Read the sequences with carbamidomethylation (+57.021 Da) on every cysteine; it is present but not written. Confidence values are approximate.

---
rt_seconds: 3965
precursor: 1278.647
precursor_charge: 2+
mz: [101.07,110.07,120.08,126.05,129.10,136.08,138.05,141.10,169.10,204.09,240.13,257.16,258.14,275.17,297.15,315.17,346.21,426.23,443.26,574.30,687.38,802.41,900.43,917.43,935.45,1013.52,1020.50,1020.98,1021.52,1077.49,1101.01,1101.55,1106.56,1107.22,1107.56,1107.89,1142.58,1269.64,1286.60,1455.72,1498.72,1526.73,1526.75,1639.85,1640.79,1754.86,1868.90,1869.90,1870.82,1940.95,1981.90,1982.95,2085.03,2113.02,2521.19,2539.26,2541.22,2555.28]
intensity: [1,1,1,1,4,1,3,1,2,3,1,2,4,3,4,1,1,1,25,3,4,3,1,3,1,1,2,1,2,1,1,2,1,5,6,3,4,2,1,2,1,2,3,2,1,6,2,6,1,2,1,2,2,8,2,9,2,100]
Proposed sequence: LIEMEQRLEQGQAIDDLMPAQK (very high)
Modifications: none | Molecular formula: C108H182N30O37S2 | Monoisotopic mass: 2555.2724 Da | Intensity explained: 35% | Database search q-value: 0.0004 | Source protein: Creatine kinase B-type (Ckb, Q04447) | Protein's organism: Mus musculus | Observed mass: 2555.279 Da | Stretches of unproven order: L1-E5, Q6-E9, Q10-Q12, Q21-K22
Annotation: {"101.07": "immonium Q", "129.10": "y1-H2O", "257.16": "y2-H2O", "258.14": "y2-NH3", "275.17": "y2", "297.15": "int. PAQ", "346.21": "y3", "426.23": "y4-NH3", "443.26": "y4", "574.30": "y5", "687.38": "y6", "802.41": "y7", "917.43": "y8", "935.45": "b16^2", "1101.55": "y10", "1142.58": "b9", "1269.64": "prec-H2O^2", "1455.72": "b12", "1526.73": "y14-NH3", "1526.75": "b13", "1639.85": "b14", "1754.86": "b15", "1869.90": "b16", "1940.95": "y17", "1982.95": "b17"}

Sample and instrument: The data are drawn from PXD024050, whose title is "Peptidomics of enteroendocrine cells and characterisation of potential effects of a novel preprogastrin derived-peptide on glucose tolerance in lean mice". organism=Mus musculus. No protease was added before measurement. The mass spectrometer used for acquisition was Q Exactive.